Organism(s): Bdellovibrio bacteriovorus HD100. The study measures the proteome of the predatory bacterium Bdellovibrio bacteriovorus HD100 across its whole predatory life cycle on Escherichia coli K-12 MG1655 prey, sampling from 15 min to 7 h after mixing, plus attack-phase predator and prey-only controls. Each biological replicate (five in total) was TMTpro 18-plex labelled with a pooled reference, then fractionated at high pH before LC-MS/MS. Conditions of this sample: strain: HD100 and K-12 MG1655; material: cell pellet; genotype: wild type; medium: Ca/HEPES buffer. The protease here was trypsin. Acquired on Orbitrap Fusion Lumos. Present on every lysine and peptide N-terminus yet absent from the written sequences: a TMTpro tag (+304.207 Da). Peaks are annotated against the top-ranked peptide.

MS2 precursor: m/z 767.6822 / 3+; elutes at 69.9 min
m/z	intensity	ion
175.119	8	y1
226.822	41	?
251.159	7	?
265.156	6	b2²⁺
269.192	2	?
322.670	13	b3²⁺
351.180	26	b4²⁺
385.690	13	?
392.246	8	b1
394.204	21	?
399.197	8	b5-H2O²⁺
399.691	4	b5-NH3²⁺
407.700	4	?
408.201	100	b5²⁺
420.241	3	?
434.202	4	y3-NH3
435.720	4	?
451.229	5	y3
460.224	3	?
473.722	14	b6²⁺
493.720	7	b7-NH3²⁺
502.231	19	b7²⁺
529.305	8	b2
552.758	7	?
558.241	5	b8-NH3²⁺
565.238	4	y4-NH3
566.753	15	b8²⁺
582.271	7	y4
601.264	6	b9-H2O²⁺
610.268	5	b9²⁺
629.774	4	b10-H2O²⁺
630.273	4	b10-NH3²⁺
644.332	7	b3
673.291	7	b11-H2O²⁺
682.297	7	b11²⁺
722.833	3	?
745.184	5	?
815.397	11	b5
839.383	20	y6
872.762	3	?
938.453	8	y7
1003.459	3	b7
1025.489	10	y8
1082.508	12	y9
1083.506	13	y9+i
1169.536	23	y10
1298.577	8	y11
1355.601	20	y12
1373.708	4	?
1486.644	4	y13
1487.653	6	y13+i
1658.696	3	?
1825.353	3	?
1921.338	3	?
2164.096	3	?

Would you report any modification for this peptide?
No, there is none to report.

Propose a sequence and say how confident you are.
SHDGNMGESGSVAWMFER (near certain)

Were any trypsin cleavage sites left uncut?
Zero.

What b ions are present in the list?
b1, b2, b3, b4, b5, b6, b7, b8, b9 and b11.

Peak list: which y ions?
y1, y3, y4, y6, y7, y8, y9, y10, y11, y12 and y13.